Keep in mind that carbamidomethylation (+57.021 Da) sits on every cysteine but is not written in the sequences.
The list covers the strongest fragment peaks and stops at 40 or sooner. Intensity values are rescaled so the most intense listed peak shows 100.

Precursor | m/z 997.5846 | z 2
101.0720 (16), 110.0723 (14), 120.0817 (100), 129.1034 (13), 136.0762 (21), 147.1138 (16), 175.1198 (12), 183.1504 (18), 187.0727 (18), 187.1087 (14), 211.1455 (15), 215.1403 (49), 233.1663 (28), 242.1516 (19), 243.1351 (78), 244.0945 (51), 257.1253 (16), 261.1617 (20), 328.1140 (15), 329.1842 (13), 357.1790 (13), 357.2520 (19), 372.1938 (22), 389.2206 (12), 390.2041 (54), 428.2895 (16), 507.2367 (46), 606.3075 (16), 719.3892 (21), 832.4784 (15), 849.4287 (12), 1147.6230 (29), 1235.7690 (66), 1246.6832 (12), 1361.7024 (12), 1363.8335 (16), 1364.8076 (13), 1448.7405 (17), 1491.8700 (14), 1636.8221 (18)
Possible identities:
  EIFIQQPILLELEAPIK, 0.99
Precursor error: +2.3 ppm
Share of listed intensity explained: 60%
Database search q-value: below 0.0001
Protein's organism: Candida albicans
Order not fixed by the main ion series: E1-I2, I4-Q5, P7-E13, P15-I16
Annotated peaks: 120.08 F immonium; 243.14 b2; 1235.77 y11; 390.20 b3; 215.14 a2; 233.17 int(IF-CO); 372.19 b3-H2O; 261.16 int(IF); 242.15 int(IQ); 357.25 y3; 183.15 int(PI-CO); 257.13 int(QQ); 101.07 Q immonium; 1363.83 y12; 428.29 y4; 147.11 y1; 211.15 int(PI); 129.10 y1-H2O; 389.22 int(FIQ)

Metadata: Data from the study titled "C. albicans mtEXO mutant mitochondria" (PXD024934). Taxonomy: Candida albicans. Sample conditions: material: isolated mitochondria; extract: FASP trypsin digest. Proteins were subjected to digestion with trypsin. Instrument: LTQ Orbitrap Elite; fragmentation: HCD.